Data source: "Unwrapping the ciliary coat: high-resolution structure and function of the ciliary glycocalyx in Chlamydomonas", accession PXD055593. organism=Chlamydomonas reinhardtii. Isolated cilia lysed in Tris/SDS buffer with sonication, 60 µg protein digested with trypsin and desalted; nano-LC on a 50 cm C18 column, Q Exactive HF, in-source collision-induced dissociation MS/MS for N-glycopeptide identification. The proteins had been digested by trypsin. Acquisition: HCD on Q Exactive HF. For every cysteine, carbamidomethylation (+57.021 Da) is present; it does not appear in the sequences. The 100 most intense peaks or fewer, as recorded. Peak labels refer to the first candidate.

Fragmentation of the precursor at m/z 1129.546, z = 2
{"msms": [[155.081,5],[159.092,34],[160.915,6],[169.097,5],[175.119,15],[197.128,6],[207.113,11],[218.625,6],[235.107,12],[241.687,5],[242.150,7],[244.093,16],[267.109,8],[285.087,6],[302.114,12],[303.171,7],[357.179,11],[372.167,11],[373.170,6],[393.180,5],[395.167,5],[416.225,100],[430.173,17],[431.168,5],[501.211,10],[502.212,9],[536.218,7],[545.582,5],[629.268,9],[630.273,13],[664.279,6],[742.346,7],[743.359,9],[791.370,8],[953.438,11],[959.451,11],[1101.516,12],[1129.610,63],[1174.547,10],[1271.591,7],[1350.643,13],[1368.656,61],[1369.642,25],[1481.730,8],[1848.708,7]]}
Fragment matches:
y1: 175.119
y4: 416.225
y7: 791.370
y9: 959.451
y12: 1174.547
y13: 1271.591
y14: 1368.656
y15: 1481.730
b2: 235.107
b4: 536.218
b5: 664.279
y14-18: 1350.643
a2: 207.113
internal PG: 155.081
internal AP: 169.097
internal QI: 242.150
internal DQ: 244.093
internal WD: 302.114
internal DQI: 357.179
internal WDQ: 430.173
Imm-W: 159.092
Shortlist:
* AYWDQIIPPGSAPAPYDGPSR: 99%
PTMs: none; Molecular formula: C104H148N26O31; Intensity explained: 60%; Backbone bonds with an ion: 11 of 20; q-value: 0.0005; Organism: Chlamydomonas reinhardtii; Measured neutral mass: 2257.077 Da; Stretches of unproven order: A1-Y2, W3-D4, G10-A12, P13-A14, P15-D17, G18-S20